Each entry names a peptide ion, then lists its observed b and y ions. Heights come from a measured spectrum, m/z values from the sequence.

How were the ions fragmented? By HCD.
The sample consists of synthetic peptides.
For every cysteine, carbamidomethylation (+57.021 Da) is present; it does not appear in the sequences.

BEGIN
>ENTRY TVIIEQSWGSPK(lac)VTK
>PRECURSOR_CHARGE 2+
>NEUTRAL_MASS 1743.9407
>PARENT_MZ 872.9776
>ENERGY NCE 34
{1544.832, 544} y13
{1431.748, 1824} y12
{1318.664, 3337} y11
{1189.621, 1708} y10
{1061.563, 4150} y9
{974.531, 3560} y8
{957.504, 129} b8
{788.451, 5151} y7
{771.425, 347} b7
{731.430, 1820} y6
{684.393, 89} b6
{644.398, 6997} y5
{556.334, 430} b5
{547.345, 343} y4
{427.292, 1196} b4
{347.229, 1405} y3
{314.207, 6914} b3
{248.160, 1700} y2
{201.123, 10000} b2
{147.113, 734} y1
END

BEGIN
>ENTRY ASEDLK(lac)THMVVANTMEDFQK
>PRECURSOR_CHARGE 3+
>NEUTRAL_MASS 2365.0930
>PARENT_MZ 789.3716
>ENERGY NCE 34
{1412.655, 2561} y12
{1283.630, 2742} b11
{1281.614, 3191} y11
{1184.562, 6284} b10
{1182.546, 5840} y10
{1104.519, 1854} y18²⁺
{1085.493, 4458} b9
{1083.478, 10000} y9
{1039.998, 2203} y17²⁺
{1012.440, 6978} y8
{954.453, 3584} b8
{925.942, 3613} y15²⁺
{898.398, 4421} y7
{817.394, 1674} b7
{797.350, 4602} y6
{785.383, 1836} b14²⁺
{666.309, 6958} y5
{537.267, 3633} y4
{422.240, 5117} y3
{403.146, 1554} b4
{275.171, 2174} y2
{159.076, 5532} b2
{147.113, 5508} y1
END

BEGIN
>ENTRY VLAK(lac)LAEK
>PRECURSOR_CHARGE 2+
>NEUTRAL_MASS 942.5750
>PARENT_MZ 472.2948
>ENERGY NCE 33
{844.514, 3230} y7
{731.430, 10000} y6
{660.393, 2000} y5
{460.277, 2585} y4
{422.761, 403} y7²⁺
{366.219, 161} y6²⁺
{347.193, 2328} y3
{330.700, 129} y5²⁺
{284.197, 172} b3
{276.155, 878} y2
{213.160, 3167} b2
{147.113, 1694} y1
END

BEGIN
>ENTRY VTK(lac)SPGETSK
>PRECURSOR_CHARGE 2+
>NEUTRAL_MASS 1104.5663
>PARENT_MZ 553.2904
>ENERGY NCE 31
{1006.505, 994} y9
{959.468, 165} b9
{905.457, 5908} y8
{771.388, 95} b7
{705.341, 10000} y7
{618.309, 9165} y6
{585.324, 82} b5
{521.257, 1445} y5
{503.756, 3379} y9²⁺
{464.235, 336} y4
{453.232, 1526} y8²⁺
{401.239, 3425} b3
{386.198, 120} b7²⁺
{353.174, 267} y7²⁺
{335.193, 966} y3
{309.658, 90} y6²⁺
{234.145, 3083} y2
{201.123, 2932} b2
{147.113, 3662} y1
END

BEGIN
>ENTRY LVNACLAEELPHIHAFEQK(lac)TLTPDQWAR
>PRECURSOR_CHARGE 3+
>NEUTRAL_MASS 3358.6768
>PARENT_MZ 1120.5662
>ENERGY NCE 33
{1899.935, 3528} y15
{1762.876, 3142} y14
{1691.839, 2803} y13
{1593.290, 1168} b27²⁺
{1574.269, 1371} y26²⁺
{1544.770, 2250} y12
{1415.728, 2112} y11
{1401.714, 2715} y23²⁺
{1345.172, 4424} y22²⁺
{1309.654, 2031} y21²⁺
{1287.669, 3091} y10
{1245.132, 1176} y20²⁺
{1180.611, 1703} y19²⁺
{1124.069, 7837} y18²⁺
{1087.553, 5913} y9
{1075.542, 1343} y17²⁺
{1007.013, 519} y16²⁺
{986.505, 3865} y8
{950.471, 1552} y15²⁺
{873.421, 5552} y7
{772.374, 10000} y6
{675.321, 676} y5
{560.294, 7954} y4
{432.235, 537} y3
{398.240, 2837} b4
{327.203, 5864} b3
{246.156, 764} y2
{213.160, 4126} b2
{175.119, 2493} y1
END

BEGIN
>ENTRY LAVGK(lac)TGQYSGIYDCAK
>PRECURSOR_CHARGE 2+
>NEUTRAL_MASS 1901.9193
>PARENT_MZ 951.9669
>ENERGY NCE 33
{1619.737, 1765} y14
{1410.726, 1460} b13
{1261.552, 2289} y11
{826.376, 1921} y7
{642.382, 1472} b6
{541.334, 1549} b5
{341.218, 1521} b4
{218.150, 1743} y2
{185.128, 10000} b2
{147.113, 2959} y1
END

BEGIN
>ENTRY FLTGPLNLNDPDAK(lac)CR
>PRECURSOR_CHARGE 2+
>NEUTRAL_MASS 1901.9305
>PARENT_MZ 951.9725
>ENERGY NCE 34
{1541.738, 4270} y13
{771.372, 3120} y13²⁺
{419.229, 1246} b4
{261.160, 5454} b2
{175.119, 10000} y1
END

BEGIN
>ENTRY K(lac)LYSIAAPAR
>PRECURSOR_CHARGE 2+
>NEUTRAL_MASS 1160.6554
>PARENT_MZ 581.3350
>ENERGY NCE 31
{961.547, 693} y9
{848.462, 5669} y8
{819.461, 320} b7
{748.424, 225} b6
{685.399, 3494} y7
{598.367, 2080} y6
{485.283, 4646} y5
{477.271, 4548} b3
{414.246, 2642} y4
{410.234, 136} b7²⁺
{343.209, 3716} y3
{343.203, 3716} y7²⁺
{339.197, 137} b5²⁺
{314.207, 4966} b2
{246.156, 303} y2
{175.119, 10000} y1
END

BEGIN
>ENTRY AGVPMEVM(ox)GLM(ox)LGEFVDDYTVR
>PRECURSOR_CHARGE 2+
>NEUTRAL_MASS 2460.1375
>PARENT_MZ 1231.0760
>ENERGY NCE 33
{1777.813, 934} y15
{1630.778, 2930} y14
{1460.673, 3398} y12
{1313.637, 5952} y11
{1200.553, 10000} y10
{1148.515, 504} b11
{1143.532, 1785} y9
{1117.513, 1317} y19²⁺
{1014.489, 4753} y8
{1001.479, 665} b10
{867.421, 2156} y7
{768.352, 4158} y6
{684.339, 588} b7
{653.325, 5786} y5
{585.270, 1577} b6
{538.298, 7939} y4
{375.235, 1536} y3
{325.187, 462} b4
{274.187, 1124} y2
{228.134, 1049} b3
{175.119, 4680} y1
{129.066, 319} b2
END

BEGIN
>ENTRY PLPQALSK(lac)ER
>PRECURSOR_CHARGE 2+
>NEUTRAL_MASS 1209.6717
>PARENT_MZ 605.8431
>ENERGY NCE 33
{1113.626, 439} y9
{1000.542, 10000} y8
{903.489, 3096} y7
{775.431, 7153} y6
{704.394, 2661} y5
{591.310, 2390} y4
{557.317, 330} y9²⁺
{507.293, 116} b5
{504.278, 456} y3
{500.775, 8574} y8²⁺
{452.248, 260} y7²⁺
{436.255, 92} b4
{352.701, 119} y5²⁺
{304.162, 247} y2
{211.144, 1638} b2
{175.119, 963} y1
END

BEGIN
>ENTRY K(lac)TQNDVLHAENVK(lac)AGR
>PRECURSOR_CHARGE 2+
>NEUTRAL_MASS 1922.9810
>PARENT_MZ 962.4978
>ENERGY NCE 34
{1622.824, 1057} y14
{1494.766, 1208} y13
{1380.723, 1052} y12
{1265.696, 1449} y11
{1208.591, 608} b10
{1166.628, 5166} y10
{1053.544, 10000} y9
{1008.511, 847} b8
{916.485, 5024} y8
{862.440, 1063} y15²⁺
{845.448, 2450} y7
{811.916, 543} y14²⁺
{716.405, 1840} y6
{659.299, 1135} b5
{602.362, 613} y5
{503.294, 1787} y4
{430.230, 870} b3
{303.178, 1227} y3
{302.171, 1364} b2
{232.140, 755} y2
{175.119, 1666} y1
END

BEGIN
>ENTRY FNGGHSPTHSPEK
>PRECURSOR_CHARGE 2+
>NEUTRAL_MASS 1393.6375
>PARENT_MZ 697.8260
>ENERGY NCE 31
{1133.533, 1088} y11
{1076.512, 1158} y10
{1022.444, 2612} b10
{1019.490, 1214} y9
{935.412, 156} b9
{882.432, 927} y8
{798.353, 295} b8
{795.400, 1571} y7
{624.773, 803} b12²⁺
{624.292, 1279} y12²⁺
{600.253, 1843} b6
{567.270, 1786} y11²⁺
{513.220, 2195} b5
{510.249, 637} y9²⁺
{460.240, 2590} y4
{376.162, 829} b4
{373.208, 10000} y3
{319.140, 842} b3
{276.155, 1588} y2
{262.119, 977} b2
{147.113, 351} y1
END